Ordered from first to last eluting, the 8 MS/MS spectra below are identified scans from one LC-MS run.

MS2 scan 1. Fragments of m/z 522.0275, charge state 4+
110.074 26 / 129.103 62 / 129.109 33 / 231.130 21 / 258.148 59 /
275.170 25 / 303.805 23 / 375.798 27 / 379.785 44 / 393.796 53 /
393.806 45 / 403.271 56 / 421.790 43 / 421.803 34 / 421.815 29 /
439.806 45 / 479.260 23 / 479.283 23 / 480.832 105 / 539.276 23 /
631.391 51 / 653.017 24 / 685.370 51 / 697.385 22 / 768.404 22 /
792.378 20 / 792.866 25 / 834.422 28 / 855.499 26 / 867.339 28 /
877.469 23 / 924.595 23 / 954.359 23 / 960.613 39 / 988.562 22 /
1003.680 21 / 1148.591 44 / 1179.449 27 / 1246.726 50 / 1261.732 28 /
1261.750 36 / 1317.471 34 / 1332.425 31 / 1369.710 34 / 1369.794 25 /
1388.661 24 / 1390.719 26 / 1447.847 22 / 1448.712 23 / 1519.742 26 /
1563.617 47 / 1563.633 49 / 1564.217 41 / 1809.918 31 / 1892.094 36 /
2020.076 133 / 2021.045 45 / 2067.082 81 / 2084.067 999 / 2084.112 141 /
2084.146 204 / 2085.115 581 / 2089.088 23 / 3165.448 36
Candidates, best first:
#1 ASLRQEM[Oxidation]HKDLEEVKQK | probable
Peak assignments:
110.074  immonium H
129.103  y_1-H2O
258.148  y_2-NH3
275.170  y_2
403.271  y_3
685.370  b_6
768.404  b_7-CH4SO
792.378  b_13 2+
855.499  y_7-H2O
1519.742  b_13-CH4SO

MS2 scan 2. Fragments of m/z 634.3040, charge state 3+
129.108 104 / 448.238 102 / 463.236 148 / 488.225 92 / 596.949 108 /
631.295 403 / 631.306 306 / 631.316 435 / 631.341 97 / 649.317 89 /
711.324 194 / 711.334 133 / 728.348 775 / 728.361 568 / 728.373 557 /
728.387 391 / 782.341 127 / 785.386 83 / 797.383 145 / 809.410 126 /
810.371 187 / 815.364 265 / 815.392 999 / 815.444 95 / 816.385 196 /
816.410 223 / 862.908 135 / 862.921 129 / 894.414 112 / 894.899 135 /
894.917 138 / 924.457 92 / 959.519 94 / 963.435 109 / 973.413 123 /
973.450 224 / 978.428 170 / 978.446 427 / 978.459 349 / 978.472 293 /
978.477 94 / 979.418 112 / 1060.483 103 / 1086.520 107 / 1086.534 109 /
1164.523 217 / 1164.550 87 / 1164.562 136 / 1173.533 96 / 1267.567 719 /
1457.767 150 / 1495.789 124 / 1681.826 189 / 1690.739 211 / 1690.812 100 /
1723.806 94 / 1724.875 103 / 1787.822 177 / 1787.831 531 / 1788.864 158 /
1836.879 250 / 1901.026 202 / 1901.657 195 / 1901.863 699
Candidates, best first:
#1 IPKNM[Oxidation]HWYSPPERTE | confident
Peak assignments:
631.306  y_5
711.334  y_6-NH3
728.361  y_6
797.383  y_7-H2O
810.371  int PKNM[Oxidation]HW
815.392  y_7
894.414  y_14 2+
894.917  y_14 2+ M+1
978.459  y_8
1086.520  b_8
1164.523  y_9
1787.822  y_14

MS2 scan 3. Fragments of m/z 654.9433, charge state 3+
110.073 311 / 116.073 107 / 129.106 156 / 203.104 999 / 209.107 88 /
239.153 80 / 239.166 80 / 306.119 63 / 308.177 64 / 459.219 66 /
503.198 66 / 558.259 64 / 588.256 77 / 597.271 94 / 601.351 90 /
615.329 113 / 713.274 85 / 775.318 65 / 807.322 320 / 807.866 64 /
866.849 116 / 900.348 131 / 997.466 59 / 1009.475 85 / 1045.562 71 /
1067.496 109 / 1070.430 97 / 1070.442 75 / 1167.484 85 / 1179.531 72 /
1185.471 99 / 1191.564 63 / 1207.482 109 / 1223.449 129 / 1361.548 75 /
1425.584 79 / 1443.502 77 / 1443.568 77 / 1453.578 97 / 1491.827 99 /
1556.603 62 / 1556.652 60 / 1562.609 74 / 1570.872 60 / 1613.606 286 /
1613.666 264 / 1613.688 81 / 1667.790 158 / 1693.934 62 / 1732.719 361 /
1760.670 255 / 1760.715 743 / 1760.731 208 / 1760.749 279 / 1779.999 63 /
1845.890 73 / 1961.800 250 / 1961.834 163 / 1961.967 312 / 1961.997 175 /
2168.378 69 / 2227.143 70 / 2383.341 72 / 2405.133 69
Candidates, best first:
#1 AVHSEFM[Oxidation]HDHADYGFPS | probable
Peak assignments:
110.073  immonium H
203.104  y_2
308.177  b_3
807.322  b_14 2+
1070.430  b_9
1207.482  b_10
1556.603  b_13
1613.666  b_14
1732.719  a_15
1760.715  b_15

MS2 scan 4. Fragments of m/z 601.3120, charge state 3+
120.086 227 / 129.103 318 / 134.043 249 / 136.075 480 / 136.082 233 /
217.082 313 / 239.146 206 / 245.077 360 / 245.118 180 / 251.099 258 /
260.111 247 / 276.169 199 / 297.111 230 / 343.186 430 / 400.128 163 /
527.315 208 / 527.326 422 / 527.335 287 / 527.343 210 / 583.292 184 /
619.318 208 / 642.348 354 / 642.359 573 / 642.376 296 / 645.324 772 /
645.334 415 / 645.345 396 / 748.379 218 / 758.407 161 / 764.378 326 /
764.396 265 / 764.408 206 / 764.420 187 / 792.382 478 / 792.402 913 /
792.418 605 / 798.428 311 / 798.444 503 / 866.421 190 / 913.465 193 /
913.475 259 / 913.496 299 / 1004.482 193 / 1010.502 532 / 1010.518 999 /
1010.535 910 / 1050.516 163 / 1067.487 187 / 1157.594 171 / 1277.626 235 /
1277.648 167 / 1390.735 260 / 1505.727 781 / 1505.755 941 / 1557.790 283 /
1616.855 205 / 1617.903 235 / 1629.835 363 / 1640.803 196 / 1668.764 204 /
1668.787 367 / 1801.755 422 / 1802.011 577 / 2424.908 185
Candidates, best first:
#1 TSRATQFPDGVDVRVPG | probable
Peak assignments:
527.326  y_5
642.359  y_6
645.334  b_6
764.408  a_7
792.402  b_7
798.428  y_15-H2O 2+
798.444  y_8
913.475  y_9
1004.482  b_9
1010.535  y_10
1157.594  y_11
1629.835  b_15

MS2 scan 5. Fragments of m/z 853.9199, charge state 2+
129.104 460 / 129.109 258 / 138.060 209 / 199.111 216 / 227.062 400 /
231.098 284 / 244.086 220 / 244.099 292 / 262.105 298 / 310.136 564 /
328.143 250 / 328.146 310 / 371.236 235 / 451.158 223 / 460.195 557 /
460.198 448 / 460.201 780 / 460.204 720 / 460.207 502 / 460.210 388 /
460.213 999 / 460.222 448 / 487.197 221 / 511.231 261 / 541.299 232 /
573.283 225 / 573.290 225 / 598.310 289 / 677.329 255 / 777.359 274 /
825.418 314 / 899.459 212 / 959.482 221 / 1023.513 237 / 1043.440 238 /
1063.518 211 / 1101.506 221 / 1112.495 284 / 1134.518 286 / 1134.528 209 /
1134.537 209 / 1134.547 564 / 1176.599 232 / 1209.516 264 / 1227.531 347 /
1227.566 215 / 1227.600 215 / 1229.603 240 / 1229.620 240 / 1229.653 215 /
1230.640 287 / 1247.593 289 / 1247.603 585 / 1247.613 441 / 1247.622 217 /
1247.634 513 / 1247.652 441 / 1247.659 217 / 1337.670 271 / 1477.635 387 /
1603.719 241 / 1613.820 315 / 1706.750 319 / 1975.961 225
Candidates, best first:
#1 APASTLQSSYQIPTEN | probable
Peak assignments:
262.105  y_2
460.204  y_4
541.299  b_6
573.290  y_5
825.418  b_9-H2O
1134.547  b_11
1229.620  b_12-H2O
1247.622  b_12

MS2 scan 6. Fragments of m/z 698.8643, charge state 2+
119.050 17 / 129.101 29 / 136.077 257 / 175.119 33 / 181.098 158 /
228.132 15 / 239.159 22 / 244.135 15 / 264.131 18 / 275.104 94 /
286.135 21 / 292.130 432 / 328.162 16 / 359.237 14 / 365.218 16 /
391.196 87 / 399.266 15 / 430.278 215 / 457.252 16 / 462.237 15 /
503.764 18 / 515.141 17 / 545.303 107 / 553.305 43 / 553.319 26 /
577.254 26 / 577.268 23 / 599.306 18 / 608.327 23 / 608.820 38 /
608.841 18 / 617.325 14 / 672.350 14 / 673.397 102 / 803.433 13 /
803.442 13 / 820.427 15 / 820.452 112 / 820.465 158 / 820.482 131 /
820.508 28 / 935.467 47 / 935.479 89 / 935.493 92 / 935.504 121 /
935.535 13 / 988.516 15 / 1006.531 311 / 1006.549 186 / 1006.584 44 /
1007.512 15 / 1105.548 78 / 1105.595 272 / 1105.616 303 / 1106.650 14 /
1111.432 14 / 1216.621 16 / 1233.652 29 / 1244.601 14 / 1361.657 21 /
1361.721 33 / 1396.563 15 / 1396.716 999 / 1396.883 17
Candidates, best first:
#1 YQVADFKDALAR | confident
Peak assignments:
136.077  immonium Y
175.119  y_1
228.132  int QV
264.131  a_2
275.104  b_2-NH3
292.130  b_2
359.237  y_3
391.196  b_3
430.278  y_4
462.237  b_4
503.764  y_9 2+
545.303  y_5
553.305  y_10 2+
577.268  b_5
608.327  y_11-H2O 2+
608.820  y_11-NH3 2+
617.325  y_11 2+
673.397  y_6
803.442  y_7-NH3
820.465  y_7
935.493  y_8
988.516  y_9-H2O
1006.531  y_9
1105.595  y_10
1216.621  y_11-NH3
1233.652  y_11
1396.716  parent

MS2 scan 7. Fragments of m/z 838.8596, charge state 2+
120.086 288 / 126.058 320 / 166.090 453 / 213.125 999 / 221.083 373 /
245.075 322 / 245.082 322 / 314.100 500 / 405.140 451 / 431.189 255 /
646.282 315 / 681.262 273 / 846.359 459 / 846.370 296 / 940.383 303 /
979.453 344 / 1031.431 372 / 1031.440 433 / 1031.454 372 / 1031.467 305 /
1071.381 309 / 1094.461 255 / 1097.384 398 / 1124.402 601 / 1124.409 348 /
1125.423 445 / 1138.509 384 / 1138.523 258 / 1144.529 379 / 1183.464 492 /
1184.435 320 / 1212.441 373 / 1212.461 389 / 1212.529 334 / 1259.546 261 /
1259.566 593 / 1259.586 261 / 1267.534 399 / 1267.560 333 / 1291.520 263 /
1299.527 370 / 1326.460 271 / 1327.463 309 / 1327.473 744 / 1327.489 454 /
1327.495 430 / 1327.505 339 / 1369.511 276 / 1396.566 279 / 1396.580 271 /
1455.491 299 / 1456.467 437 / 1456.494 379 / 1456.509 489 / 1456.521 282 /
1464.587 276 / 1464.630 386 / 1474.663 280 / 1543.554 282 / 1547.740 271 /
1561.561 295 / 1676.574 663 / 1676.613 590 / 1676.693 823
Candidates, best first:
#1 SDSQDLGQHGLEEDF | probable
Peak assignments:
846.359  y_7
1031.440  y_9
1138.509  b_11
1144.529  y_10
1259.546  y_11
1267.560  b_12
1396.580  b_13
1474.663  y_13
1676.693  parent

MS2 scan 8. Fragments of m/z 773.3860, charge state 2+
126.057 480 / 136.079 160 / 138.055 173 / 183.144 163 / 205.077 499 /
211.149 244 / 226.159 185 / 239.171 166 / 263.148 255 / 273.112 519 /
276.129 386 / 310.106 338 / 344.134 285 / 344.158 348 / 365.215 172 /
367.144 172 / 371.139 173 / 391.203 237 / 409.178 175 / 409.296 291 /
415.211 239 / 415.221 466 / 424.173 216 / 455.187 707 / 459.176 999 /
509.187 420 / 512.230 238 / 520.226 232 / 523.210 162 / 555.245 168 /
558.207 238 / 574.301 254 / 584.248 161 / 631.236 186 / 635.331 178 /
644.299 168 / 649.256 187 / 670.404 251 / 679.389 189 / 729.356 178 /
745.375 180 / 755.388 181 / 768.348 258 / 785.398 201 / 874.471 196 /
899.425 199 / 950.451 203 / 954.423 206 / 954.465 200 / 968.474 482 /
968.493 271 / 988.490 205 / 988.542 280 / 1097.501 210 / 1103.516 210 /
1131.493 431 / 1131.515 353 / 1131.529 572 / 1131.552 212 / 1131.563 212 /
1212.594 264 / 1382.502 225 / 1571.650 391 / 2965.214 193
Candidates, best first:
#1 [Acetyl]-TEADVNPKAYPLAD | probable
Peak assignments:
136.079  immonium Y
273.112  b_2
415.221  y_4
459.176  b_4
874.471  y_8
968.474  b_9
1131.529  b_10

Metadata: The sample was sourced from Homo sapiens. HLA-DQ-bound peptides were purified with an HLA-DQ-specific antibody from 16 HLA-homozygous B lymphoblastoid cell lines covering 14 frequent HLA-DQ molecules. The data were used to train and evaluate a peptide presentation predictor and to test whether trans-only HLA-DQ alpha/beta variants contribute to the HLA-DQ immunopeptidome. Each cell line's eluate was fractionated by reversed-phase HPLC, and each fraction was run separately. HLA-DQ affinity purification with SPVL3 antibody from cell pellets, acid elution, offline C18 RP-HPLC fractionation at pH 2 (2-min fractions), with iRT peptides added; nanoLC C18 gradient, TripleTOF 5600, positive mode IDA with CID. Conditions of this sample: run type: fraction series; strain: IHW09084; material: HLA-homozygous B lymphoblastoid cells; medium: RPMI with 15% fetal bovine serum and sodium pyruvate; extract: HLA-DQ-bound peptides (SPVL3 antibody affinity eluate); fraction: RP-HPLC fraction 20. Protease treatment was omitted before the peptides were measured. Note that the instrument was TripleTOF 5600.